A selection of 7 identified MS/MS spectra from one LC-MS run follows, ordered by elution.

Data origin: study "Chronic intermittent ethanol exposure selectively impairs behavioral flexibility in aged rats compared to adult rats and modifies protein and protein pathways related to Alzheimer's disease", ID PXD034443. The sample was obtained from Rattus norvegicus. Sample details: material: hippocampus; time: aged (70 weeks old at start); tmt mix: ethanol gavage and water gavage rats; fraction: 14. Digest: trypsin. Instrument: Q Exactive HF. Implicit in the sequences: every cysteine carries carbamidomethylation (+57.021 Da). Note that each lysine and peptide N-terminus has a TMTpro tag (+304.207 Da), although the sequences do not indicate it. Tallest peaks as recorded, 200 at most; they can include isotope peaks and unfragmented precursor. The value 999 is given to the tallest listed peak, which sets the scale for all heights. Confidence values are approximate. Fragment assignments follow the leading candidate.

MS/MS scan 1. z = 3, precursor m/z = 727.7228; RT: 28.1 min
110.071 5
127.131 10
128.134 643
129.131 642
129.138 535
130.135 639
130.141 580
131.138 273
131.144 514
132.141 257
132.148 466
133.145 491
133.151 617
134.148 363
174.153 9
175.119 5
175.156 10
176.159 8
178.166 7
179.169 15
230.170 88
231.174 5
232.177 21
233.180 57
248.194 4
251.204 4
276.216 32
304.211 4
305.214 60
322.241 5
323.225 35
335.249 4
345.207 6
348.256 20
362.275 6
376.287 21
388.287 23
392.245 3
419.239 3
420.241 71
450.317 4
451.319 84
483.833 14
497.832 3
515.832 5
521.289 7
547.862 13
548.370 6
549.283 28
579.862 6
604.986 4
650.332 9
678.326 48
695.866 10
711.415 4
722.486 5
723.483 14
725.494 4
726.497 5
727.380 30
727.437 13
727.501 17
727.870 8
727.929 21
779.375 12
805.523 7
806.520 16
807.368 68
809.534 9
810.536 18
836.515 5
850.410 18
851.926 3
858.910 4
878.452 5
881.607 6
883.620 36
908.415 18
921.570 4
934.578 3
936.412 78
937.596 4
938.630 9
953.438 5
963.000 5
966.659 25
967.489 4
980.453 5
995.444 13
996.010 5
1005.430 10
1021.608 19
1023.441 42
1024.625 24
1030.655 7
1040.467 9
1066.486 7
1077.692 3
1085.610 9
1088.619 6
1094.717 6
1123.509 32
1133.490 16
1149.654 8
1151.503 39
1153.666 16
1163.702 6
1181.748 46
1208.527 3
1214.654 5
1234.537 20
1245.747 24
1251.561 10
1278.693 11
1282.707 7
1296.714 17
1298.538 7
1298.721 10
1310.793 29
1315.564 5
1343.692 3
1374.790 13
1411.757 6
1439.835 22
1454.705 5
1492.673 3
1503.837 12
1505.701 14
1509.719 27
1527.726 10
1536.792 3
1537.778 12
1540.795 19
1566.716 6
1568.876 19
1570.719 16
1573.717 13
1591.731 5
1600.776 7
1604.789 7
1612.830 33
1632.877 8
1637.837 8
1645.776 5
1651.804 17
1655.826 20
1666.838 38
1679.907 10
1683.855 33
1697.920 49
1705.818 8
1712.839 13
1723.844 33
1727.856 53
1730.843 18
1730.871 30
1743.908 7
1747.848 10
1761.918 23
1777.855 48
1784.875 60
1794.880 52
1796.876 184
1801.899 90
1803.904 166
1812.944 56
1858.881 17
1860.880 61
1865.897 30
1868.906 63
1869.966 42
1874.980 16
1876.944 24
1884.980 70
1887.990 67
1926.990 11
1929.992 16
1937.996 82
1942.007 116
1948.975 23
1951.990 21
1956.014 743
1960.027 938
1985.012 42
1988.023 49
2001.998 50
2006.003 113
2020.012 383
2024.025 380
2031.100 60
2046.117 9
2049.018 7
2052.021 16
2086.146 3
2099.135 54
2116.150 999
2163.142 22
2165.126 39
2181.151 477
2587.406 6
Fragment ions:
y1 +K	451.32
y2 +K	883.62
y3 +M(ox)	1030.66
y3(2+)	515.83
y4(2+) +Q	579.86
y5 +S	1245.75
y6 +E	1374.79
y7 +E	1503.84
y8 +E	1632.88
y9 +E	1761.92
b1 +D	420.24
b2 +E	549.28
b3 +E	678.33
b4 +E	807.37
b5 +E	936.41
b6 +S	1023.44
b7 +Q	1151.50
b8 +M(ox)	1298.54
b9 +K	1730.84
y3-CH4SO	966.66
y3-CH4SO(2+)	483.83
y4-CH4SO	1094.72
y4-CH4SO(2+)	547.86
y5-CH4SO	1181.75
y6-CH4SO	1310.79
y7-CH4SO	1439.84
y8-CH4SO	1568.88
y9-CH4SO	1697.92
y9-H2O	1743.91
b6-H2O	1005.43
b7-H2O	1133.49
b8-CH4SO	1234.54
b9-CH4SO	1666.84
b9-H2O	1712.84
a1	392.25
a2	521.29
a3	650.33
a4	779.38
a5	908.42
a6	995.44
a7	1123.51
parent	2181.15
whole tag	305.21
reporter ion	127.13
reporter ion	128.13
reporter ion	129.13
reporter ion	129.14
reporter ion	130.14
reporter ion	130.14
reporter ion	131.14
reporter ion	131.14
reporter ion	132.14
reporter ion	132.15
reporter ion	133.15
reporter ion	133.15
reporter ion	134.15
Candidate peptides:
1. DEEEESQM(ox)KK - 90%

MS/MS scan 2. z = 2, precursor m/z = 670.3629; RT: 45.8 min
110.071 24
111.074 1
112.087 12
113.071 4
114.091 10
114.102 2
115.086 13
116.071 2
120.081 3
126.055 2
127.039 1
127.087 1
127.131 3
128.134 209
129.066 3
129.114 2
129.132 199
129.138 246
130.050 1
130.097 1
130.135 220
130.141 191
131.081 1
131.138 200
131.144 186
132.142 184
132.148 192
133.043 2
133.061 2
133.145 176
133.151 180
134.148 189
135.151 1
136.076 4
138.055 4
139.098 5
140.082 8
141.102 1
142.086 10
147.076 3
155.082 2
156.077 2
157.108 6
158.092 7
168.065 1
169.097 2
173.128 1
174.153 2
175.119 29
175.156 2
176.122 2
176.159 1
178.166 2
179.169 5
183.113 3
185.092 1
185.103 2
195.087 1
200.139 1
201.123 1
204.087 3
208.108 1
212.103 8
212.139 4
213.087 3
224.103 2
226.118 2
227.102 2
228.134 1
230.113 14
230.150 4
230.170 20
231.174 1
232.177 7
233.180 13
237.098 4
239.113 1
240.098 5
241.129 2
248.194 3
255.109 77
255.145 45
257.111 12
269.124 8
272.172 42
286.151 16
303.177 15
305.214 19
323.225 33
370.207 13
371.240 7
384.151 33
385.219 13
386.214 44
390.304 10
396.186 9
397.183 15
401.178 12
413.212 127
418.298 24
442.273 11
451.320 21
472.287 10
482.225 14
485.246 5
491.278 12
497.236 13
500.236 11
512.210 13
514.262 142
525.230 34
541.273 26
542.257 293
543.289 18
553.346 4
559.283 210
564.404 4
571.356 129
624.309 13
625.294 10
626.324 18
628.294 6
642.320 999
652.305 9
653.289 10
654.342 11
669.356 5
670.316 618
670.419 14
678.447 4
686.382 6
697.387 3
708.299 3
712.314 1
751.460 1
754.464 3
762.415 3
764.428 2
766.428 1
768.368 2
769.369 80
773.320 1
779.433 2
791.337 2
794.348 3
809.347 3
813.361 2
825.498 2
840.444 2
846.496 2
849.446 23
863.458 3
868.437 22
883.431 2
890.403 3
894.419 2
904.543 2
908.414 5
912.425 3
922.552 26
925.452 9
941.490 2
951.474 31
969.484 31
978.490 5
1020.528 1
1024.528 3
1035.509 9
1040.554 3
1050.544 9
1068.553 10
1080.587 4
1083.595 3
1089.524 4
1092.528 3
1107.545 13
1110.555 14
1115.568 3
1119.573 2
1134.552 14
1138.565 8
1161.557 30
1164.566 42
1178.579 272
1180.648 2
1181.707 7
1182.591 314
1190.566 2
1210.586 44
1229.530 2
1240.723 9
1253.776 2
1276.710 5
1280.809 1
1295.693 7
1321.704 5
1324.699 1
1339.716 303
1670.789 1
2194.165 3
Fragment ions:
y1 +R	175.12
y2 +P	272.17
y3 +V	371.24
y4 +T	472.29
y5 +V	571.36
y6 +D	686.38
y7 +Y	849.45
y8 +E	978.49
b2 +GE	491.28
b3 +Y	654.34
b4 +D	769.37
b5 +V	868.44
b6 +T	969.48
b7 +V	1068.55
y1-H2O	157.11
y1-NH3	158.09
y2-NH3	255.15
y4-NH3(2+)	228.13
y5-H2O	553.35
b6-H2O	951.47
b7-H2O	1050.54
a5	840.44
a6	941.49
a7	1040.55
parent	1339.72
imm. R-NH3	112.09
imm. R	129.11
imm. Y	136.08
whole tag	305.21
reporter ion	127.13
reporter ion	128.13
reporter ion	129.13
reporter ion	129.14
reporter ion	130.14
reporter ion	130.14
reporter ion	131.14
reporter ion	131.14
reporter ion	132.14
reporter ion	132.15
reporter ion	133.15
reporter ion	133.15
reporter ion	134.15
reporter ion	135.15
y1 13C	176.12
Candidate peptides:
1. GEYDVTVPR - 90%

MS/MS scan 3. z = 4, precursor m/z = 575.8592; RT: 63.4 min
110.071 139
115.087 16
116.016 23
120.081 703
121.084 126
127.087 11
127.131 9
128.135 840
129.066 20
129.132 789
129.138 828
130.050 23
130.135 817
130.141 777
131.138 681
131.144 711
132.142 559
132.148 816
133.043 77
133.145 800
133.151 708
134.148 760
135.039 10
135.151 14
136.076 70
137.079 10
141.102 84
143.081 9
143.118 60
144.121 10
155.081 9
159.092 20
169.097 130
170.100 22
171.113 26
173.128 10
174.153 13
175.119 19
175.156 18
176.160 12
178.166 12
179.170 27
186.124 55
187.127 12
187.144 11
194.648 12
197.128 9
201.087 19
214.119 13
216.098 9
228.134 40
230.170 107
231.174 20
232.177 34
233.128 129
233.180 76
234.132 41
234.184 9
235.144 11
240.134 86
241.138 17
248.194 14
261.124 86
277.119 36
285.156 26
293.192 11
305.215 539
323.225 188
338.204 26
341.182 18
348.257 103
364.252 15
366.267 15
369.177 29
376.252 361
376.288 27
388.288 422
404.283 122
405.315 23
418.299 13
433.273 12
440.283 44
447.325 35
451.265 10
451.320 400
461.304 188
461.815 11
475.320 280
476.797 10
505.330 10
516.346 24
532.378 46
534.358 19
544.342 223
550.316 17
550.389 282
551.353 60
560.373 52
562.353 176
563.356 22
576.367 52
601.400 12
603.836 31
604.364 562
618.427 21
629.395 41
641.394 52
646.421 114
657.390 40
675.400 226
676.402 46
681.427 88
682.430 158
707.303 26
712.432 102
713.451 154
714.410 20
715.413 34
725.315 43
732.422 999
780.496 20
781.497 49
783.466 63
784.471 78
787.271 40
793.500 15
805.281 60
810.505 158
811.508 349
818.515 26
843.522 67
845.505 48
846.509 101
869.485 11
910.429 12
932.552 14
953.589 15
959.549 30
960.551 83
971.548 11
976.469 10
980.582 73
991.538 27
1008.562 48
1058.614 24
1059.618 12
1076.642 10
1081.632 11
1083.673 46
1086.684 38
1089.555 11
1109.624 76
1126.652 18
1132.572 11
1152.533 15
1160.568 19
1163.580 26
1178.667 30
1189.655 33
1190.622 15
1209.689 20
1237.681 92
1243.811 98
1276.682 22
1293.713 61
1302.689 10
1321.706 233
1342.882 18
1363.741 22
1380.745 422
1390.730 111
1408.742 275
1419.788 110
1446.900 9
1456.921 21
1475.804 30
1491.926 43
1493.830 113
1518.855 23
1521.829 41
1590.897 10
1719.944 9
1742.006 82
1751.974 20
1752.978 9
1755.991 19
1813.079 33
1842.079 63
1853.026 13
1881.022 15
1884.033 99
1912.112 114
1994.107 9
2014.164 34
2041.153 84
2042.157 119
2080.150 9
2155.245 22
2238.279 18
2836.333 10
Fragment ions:
y1 +K	451.32
y2 +V	550.39
y3 +Y	713.45
y4 +P	810.51
b1 +A	376.25
b2 +V	475.32
b3 +E	604.36
b4 +A	675.40
b5 +G	732.42
b6 +L	845.51
b7 +N	959.55
b8 +V	1058.61
y2-H2O	532.38
b4-H2O	657.39
b5-H2O	714.41
a1	348.26
a2	447.33
internal GLN	285.16
internal NVK	646.42
imm. Y	136.08
whole tag	305.22
reporter ion	127.13
reporter ion	128.14
reporter ion	129.13
reporter ion	129.14
reporter ion	130.14
reporter ion	130.14
reporter ion	131.14
reporter ion	131.14
reporter ion	132.14
reporter ion	132.15
reporter ion	133.15
reporter ion	133.15
reporter ion	134.15
reporter ion	135.15
imm. Y 13C	137.08
b4 13C	676.40
b8 13C	1059.62
Candidate peptides:
1. AVEAGLNVKPYVK - 99%

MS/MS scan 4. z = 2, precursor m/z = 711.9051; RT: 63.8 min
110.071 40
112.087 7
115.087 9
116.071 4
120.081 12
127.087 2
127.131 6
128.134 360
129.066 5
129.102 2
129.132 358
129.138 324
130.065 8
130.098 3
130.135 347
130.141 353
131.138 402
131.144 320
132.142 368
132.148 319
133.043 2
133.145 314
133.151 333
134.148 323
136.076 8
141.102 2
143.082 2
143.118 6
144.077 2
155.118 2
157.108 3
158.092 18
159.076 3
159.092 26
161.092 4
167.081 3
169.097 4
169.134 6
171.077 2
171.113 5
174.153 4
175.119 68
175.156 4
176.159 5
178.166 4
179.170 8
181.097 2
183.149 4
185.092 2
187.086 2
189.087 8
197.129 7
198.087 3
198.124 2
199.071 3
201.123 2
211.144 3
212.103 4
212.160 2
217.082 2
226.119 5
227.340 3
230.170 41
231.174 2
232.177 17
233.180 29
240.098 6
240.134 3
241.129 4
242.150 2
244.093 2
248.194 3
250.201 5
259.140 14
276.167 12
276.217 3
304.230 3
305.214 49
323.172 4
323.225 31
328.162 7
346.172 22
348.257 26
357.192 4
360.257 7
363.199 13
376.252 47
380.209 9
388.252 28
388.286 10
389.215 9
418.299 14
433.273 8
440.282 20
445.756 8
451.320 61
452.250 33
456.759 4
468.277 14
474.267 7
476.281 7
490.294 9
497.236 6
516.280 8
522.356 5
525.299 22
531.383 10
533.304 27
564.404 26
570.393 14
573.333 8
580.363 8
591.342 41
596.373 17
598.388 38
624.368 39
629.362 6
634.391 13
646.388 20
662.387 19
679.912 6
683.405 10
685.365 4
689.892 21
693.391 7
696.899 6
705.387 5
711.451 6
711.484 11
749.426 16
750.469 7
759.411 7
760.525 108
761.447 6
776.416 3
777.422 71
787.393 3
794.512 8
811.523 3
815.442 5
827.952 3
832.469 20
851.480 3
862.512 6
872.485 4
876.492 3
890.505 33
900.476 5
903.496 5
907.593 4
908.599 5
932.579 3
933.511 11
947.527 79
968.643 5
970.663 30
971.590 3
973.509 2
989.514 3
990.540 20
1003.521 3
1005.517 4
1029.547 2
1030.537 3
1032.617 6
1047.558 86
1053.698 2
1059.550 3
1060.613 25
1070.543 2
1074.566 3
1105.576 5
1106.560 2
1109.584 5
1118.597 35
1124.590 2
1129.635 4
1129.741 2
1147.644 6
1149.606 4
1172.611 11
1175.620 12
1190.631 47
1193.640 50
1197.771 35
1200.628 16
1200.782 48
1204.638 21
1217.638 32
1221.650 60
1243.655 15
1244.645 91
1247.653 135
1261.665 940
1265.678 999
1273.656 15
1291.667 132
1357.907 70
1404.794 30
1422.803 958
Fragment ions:
y1 +R	175.12
y2 +T	276.17
y3 +S	363.20
y4 +I	476.28
y5 +G	533.30
y6 +L	646.39
y7 +W	832.47
y8 +T	933.51
y9 +G	990.54
y10 +G	1047.56
b1 +A	376.25
b2 +G	433.27
b3 +G	490.29
b4 +T	591.34
b5 +W	777.42
b6 +L	890.51
b7 +G	947.53
b8 +I	1060.61
b9 +S	1147.64
y1-H2O	157.11
y1-NH3	158.09
y2-NH3	259.14
y3-NH3	346.17
y5-NH3	516.28
y6-NH3	629.36
y7-NH3	815.44
y9-NH3	973.51
y10-H2O	1029.55
y10-NH3	1030.54
b4-H2O	573.33
b5-H2O	759.41
b9-H2O	1129.64
a1	348.26
a5	749.43
a6	862.51
a8	1032.62
parent	1422.80
imm. R-NH3	112.09
imm. W	159.09
whole tag	305.21
reporter ion	127.13
reporter ion	128.13
reporter ion	129.13
reporter ion	129.14
reporter ion	130.14
reporter ion	130.14
reporter ion	131.14
reporter ion	131.14
reporter ion	132.14
reporter ion	132.15
reporter ion	133.15
reporter ion	133.15
reporter ion	134.15
Candidate peptides:
1. AGGTWLGISTR - 90%

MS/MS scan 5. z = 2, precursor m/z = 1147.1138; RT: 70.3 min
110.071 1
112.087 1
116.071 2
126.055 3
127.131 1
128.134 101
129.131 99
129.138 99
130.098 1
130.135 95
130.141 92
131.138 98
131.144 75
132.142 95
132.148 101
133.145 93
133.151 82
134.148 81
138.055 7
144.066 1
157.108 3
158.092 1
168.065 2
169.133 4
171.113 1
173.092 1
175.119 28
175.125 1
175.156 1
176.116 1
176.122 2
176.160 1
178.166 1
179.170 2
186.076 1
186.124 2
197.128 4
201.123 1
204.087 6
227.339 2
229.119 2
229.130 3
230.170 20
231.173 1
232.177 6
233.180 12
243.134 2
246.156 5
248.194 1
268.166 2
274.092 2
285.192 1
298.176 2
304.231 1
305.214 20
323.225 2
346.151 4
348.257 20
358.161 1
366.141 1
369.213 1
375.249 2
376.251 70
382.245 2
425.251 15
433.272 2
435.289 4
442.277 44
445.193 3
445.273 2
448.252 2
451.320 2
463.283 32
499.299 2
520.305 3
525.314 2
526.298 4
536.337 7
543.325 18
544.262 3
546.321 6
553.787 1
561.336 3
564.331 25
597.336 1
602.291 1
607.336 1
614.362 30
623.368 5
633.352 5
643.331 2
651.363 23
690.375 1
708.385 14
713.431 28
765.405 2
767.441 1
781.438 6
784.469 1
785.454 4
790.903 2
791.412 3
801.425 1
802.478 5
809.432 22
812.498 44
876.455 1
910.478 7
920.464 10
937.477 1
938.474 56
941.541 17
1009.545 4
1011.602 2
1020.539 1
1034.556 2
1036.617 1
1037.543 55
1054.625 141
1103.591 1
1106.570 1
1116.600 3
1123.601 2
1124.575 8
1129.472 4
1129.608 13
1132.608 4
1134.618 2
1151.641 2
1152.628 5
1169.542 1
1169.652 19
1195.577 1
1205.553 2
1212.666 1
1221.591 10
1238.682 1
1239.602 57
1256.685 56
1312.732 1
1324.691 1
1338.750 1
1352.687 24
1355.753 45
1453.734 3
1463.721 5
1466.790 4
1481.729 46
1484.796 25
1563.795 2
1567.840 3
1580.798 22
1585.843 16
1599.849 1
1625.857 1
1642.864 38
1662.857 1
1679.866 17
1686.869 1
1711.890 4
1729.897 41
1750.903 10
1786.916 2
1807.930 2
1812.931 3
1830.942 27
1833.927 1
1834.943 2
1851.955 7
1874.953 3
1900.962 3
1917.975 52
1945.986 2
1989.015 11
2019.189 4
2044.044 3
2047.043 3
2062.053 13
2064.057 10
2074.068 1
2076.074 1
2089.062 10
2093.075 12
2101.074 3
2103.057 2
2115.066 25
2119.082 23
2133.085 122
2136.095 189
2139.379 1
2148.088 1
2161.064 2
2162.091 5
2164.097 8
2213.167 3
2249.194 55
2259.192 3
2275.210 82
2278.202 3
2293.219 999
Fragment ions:
y1 +R	175.12
y2 +A	246.16
y4 +PV	442.28
y5 +T	543.33
y6 +A	614.36
y7 +V	713.43
y8 +V	812.50
y9 +E	941.54
y10 +L	1054.63
y11 +D	1169.65
y12 +S	1256.69
y13 +V	1355.75
y14 +E	1484.80
y15 +T	1585.84
y16 +G	1642.86
y17 +S	1729.90
y18 +T	1830.94
y19 +S	1917.98
b1 +A	376.25
b2 +S	463.28
b3 +T	564.33
b4 +S	651.36
b5 +G	708.39
b6 +T	809.43
b7 +E	938.47
b8 +V	1037.54
b9 +S	1124.58
b10 +D	1239.60
b11 +L	1352.69
b12 +E	1481.73
b13 +V	1580.80
b14 +V	1679.87
b15 +A	1750.90
b16 +T	1851.96
y1-H2O	157.11
y1-NH3	158.09
y2-NH3	229.13
y4-NH3	425.25
y5-H2O	525.31
y5-NH3	526.30
y6-NH3	597.34
y10-H2O	1036.62
y11-H2O	1151.64
y11-NH3	1152.63
y12-H2O	1238.68
y14-H2O	1466.79
y15-H2O	1567.84
y17-H2O	1711.89
y18-H2O	1812.93
y19-NH3	1900.96
b2-H2O	445.27
b3-H2O	546.32
b4-H2O	633.35
b5-H2O	690.38
b7-H2O	920.46
b9-H2O	1106.57
b10-H2O	1221.59
b12-H2O	1463.72
b16-H2O	1833.93
a1	348.26
a2	435.29
a3	536.34
a4	623.37
a6	781.44
a7	910.48
a8	1009.55
a11	1324.69
a12	1453.73
parent	2293.22
internal PV-CO	169.13
internal VA	171.11
internal AT	173.09
internal PV	197.13
internal EV-CO	201.12
internal EV	229.12
internal LE	243.13
internal PVA	268.17
internal TPV	298.18
internal DLE	358.16
internal VATP	369.21
internal SDLE	445.19
imm. R-NH3	112.09
whole tag	305.21
reporter ion	127.13
reporter ion	128.13
reporter ion	129.13
reporter ion	129.14
reporter ion	130.14
reporter ion	130.14
reporter ion	131.14
reporter ion	131.14
reporter ion	132.14
reporter ion	132.15
reporter ion	133.15
reporter ion	133.15
reporter ion	134.15
b16-H2O 13C	1834.94
Candidate peptides:
1. ASTSGTEVSDLEVVATPVAR - 99%

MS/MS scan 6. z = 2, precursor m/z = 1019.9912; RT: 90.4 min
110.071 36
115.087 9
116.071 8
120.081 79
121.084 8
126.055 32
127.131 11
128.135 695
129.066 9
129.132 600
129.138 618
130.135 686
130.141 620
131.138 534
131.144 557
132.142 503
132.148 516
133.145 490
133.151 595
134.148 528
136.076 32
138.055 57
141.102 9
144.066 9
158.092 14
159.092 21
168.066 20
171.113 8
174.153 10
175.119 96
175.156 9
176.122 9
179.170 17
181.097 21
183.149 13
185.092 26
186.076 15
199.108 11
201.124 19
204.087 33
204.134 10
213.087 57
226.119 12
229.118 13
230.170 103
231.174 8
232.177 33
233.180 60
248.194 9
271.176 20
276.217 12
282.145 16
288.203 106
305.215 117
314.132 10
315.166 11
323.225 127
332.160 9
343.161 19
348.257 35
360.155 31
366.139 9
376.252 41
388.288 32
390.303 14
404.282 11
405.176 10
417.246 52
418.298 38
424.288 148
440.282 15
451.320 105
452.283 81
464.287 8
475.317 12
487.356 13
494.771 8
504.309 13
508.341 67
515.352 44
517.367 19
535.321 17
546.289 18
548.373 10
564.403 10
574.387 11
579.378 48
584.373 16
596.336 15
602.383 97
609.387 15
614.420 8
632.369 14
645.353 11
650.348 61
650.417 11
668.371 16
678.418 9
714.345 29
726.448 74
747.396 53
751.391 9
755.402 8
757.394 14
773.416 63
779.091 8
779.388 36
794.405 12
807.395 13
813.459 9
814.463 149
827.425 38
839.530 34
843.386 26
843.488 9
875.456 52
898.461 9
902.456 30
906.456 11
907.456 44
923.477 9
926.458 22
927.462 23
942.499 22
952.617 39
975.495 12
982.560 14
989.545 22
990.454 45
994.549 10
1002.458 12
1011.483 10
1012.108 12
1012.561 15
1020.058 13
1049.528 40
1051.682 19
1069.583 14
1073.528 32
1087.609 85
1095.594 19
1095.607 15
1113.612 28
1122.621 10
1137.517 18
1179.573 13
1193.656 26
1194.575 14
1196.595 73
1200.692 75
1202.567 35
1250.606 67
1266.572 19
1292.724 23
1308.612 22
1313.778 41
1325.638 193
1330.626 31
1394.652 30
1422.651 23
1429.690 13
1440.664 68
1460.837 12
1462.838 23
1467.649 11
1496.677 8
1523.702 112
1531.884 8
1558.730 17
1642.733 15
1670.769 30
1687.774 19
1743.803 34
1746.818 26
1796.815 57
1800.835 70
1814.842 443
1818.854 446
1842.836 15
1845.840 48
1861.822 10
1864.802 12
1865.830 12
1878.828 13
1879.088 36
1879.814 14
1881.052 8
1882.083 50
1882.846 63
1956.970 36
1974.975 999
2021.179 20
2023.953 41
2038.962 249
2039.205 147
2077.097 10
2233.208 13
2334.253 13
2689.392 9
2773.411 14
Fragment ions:
y1 +R	175.12
y2 +I	288.20
y3 +E	417.25
y4 +E	546.29
y5 +V	645.35
y6 +Q	773.42
y7 +E	902.46
y8 +F	1049.53
y9 +F	1196.60
y10 +E	1325.64
y11 +D	1440.66
b1 +F	452.28
b3 +M(ox)D	714.35
b4 +E	843.39
b5 +F	990.45
b6 +F	1137.52
b7 +E	1266.57
y1-NH3	158.09
y2-NH3	271.18
y6-H2O	755.40
y9-NH3	1179.57
y10-NH3	1308.61
y11-H2O	1422.65
y12-CH4SO	1523.70
b2-CH4SO	535.32
b3-CH4SO	650.35
b4-CH4SO	779.39
b5-CH4SO	926.46
b6-CH4SO	1073.53
b7-CH4SO	1202.57
b8-CH4SO	1330.63
b9-CH4SO	1429.69
b10-CH4SO	1558.73
b11-CH4SO	1687.77
a1	424.29
parent-NH3(2+)	1011.48
parent	2038.96
imm. F	120.08
whole tag	305.22
reporter ion	127.13
reporter ion	128.14
reporter ion	129.13
reporter ion	129.14
reporter ion	130.14
reporter ion	130.14
reporter ion	131.14
reporter ion	131.14
reporter ion	132.14
reporter ion	132.15
reporter ion	133.15
reporter ion	133.15
reporter ion	134.15
imm. F 13C	121.08
y1 13C	176.12
b5-CH4SO 13C	927.46
Candidate peptides:
1. FM(ox)DEFFEQVEEIR - 99%

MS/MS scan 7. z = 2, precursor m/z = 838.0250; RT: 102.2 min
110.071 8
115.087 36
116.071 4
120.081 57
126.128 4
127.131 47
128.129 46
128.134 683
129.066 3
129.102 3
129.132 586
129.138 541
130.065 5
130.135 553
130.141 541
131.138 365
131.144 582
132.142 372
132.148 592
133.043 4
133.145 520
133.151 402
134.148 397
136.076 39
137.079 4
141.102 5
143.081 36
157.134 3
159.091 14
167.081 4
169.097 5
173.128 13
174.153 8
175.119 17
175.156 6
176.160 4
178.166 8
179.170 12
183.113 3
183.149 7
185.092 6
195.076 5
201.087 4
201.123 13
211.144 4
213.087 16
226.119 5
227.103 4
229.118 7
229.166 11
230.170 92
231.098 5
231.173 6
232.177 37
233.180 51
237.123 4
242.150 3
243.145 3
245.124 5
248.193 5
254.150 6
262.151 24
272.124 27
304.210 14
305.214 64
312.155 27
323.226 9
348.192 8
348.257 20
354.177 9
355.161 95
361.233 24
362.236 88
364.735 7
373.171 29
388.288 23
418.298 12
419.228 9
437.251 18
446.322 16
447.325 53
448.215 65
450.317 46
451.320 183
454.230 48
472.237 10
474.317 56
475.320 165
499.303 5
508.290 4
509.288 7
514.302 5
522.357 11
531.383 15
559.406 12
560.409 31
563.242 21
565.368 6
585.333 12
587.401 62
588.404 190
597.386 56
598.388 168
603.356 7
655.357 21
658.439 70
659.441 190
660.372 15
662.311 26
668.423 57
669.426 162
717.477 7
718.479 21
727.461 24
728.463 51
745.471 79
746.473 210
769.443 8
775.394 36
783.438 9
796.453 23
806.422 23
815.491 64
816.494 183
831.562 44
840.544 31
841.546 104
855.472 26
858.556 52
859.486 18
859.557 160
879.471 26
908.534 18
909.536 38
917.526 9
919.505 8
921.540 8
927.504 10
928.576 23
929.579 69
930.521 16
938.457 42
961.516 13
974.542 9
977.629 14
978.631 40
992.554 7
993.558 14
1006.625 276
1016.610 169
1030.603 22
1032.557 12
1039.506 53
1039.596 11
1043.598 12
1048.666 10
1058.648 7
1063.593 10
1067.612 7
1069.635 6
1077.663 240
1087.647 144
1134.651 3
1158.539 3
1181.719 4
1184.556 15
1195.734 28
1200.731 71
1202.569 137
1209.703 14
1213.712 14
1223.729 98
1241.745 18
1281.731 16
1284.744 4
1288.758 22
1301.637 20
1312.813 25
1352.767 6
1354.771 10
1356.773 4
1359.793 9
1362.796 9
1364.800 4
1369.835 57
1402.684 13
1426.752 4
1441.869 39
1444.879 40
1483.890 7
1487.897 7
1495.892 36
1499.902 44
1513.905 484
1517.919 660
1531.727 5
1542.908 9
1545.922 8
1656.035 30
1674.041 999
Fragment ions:
y1 +K	451.32
y2 +F	598.39
y3 +A	669.43
y4 +F	816.49
y5 +L	929.58
y6 +S	1016.61
y7 +A	1087.65
y8 +L	1200.73
b1 +G	362.24
b2 +L	475.32
b3 +L	588.40
b4 +A	659.44
b5 +S	746.47
b6 +L	859.56
b7 +F	1006.63
b8 +A	1077.66
y7-H2O	1069.64
b5-H2O	728.46
b6-H2O	841.55
a2	447.33
a3	560.41
a5	718.48
a6	831.56
a7	978.63
internal SLF	348.19
internal ASLF	419.23
imm. F	120.08
whole tag	305.21
reporter ion	126.13
reporter ion	127.13
reporter ion	128.13
reporter ion	128.13
reporter ion	129.13
reporter ion	129.14
reporter ion	130.14
reporter ion	130.14
reporter ion	131.14
reporter ion	131.14
reporter ion	132.14
reporter ion	132.15
reporter ion	133.15
reporter ion	133.15
reporter ion	134.15
Candidate peptides:
1. GLLASLFAFK - 99%